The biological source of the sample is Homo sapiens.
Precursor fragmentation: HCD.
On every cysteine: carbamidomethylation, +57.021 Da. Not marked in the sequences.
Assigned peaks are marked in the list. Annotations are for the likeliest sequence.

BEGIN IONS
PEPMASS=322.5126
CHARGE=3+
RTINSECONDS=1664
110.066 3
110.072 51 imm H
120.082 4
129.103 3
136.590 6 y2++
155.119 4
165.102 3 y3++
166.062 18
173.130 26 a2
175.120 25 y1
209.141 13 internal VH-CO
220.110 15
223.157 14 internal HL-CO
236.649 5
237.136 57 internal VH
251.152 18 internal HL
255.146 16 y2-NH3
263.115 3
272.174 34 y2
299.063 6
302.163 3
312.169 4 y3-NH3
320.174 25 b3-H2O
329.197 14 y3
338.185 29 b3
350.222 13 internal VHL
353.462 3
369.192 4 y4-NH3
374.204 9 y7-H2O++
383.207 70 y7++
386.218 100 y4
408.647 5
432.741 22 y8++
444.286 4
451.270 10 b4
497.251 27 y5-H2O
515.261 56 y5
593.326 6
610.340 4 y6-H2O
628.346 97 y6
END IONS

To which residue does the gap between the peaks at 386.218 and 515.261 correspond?
gap=129.043; residue=glutamate (E); residue mass=129.043

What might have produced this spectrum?
TVHLEGGPR
Conf.: almost certain

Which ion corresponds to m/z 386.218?
Ion y4 is the peak at m/z 386.218: the last 4 residues (GGPR), charge 1+.

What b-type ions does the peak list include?
b3 and b4.

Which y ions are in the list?
y1, y2, y3, y4, y5, y6, y7 and y8.